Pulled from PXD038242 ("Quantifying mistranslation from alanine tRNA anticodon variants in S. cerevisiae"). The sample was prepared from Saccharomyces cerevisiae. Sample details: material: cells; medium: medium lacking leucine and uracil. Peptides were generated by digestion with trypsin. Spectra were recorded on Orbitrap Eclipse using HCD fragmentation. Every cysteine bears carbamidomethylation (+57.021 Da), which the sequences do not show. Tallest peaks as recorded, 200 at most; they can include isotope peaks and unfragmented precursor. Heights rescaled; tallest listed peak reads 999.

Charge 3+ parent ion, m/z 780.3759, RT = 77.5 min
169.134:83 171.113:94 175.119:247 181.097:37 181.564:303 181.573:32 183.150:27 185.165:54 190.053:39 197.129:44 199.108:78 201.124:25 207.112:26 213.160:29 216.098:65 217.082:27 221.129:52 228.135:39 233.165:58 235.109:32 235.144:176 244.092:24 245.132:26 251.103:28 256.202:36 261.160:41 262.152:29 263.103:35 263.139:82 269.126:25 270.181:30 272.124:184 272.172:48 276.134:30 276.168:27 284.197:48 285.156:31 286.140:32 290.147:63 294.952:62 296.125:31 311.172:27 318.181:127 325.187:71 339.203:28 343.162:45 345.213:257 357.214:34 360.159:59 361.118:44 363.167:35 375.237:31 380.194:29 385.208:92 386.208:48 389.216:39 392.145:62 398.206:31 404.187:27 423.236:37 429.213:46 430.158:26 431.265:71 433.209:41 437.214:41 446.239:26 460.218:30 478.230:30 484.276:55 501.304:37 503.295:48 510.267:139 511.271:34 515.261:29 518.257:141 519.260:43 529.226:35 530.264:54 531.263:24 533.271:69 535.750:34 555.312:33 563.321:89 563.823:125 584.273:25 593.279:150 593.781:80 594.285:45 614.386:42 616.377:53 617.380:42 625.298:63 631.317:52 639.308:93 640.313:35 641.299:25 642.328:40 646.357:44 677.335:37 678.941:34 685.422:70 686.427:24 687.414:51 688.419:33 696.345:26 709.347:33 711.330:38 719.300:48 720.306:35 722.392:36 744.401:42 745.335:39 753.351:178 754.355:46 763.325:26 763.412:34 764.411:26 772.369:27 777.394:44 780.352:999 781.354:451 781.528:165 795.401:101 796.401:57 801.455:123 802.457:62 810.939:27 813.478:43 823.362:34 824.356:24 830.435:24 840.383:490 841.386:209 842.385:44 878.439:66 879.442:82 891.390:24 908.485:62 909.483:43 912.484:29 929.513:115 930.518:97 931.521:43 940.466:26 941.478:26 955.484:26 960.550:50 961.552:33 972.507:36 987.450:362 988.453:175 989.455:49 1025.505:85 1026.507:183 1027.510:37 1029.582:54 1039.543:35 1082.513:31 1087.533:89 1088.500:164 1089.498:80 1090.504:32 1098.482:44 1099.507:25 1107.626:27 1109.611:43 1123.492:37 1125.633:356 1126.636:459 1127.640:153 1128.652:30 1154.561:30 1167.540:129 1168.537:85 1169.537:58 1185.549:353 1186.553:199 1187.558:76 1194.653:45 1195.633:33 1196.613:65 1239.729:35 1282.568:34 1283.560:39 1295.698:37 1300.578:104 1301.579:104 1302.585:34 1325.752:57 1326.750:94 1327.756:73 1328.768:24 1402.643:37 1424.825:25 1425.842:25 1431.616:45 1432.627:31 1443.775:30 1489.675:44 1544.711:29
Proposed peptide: VYSQFK[+42.0106]LMDPTFSNESFTR (0.99)
PTMs: acetylation on K6 | Elemental formula: C106H155N25O33S | Theoretical neutral mass: 2338.0940 Da | Matched intensity: 36% | Protein: Mitochondrial import inner membrane translocase subunit TIM44 (TIM44, Q01852) | Protein's organism: Saccharomyces cerevisiae | Precursor neutral mass: 2338.106 Da | Stretches of unproven order: V1-Y2, S3-Q4
Assigned peaks:
175.119: y(1)
276.168: y(2)
423.236: y(3)
510.267: y(4)
639.308: y(5)
753.351: y(6)
840.383: y(7)
987.450: y(8)
1088.500: y(9)
1185.549: y(10)
593.279: y(10)^2
1300.578: y(11)
1431.616: y(12)
1544.711: y(13)
263.139: b(2)
478.230: b(4)
625.298: b(5)
795.401: b(6)
398.206: b(6)^2
908.485: b(7)
1154.561: b(9)
823.362: y(7)-17
535.750: y(9)-18^2
1167.540: y(10)-18
584.273: y(10)-18^2
1282.568: y(11)-18
1283.560: y(11)-17
460.218: b(4)-18
777.394: b(6)-18
235.144: a(2)
360.159: int. LMD
363.167: int. SQF
431.265: int. FK[+42.0106]L
433.209: int. PTFS
446.239: int. QFK[+42.0106]
530.264: int. K[+42.0106]LMD
533.271: int. SQFK[+42.0106]
511.271: y(4) isotope
531.263: int. K[+42.0106]LMD isotope
593.781: y(10)^2 isotope
594.285: y(10)^2 2nd isotope
640.313: y(5) isotope
754.355: y(6) isotope
796.401: b(6) isotope
841.386: y(7) isotope
842.385: y(7) 2nd isotope
909.483: b(7) isotope
988.453: y(8) isotope
989.455: y(8) 2nd isotope
1089.498: y(9) isotope
1090.504: y(9) 2nd isotope
1168.537: y(10)-18 isotope
1169.537: y(10)-18 2nd isotope
1186.553: y(10) isotope
1187.558: y(10) 2nd isotope
1301.579: y(11) isotope
1302.585: y(11) 2nd isotope
1432.627: y(12) isotope
Probable co-eluting peptide: GDVIVADDQVSLPVQNALQLSR (3+), giving y(2) 262.152, b(3) 272.124, y(3) 375.237, b(4) 385.208, b(5) 484.276, y(4) 503.295, b(6) 555.312, y(5) 616.377, y(6) 687.414, y(7) 801.455, y(8) 929.513, y(10) 1125.633, y(12) 1325.752, y(13) 1424.825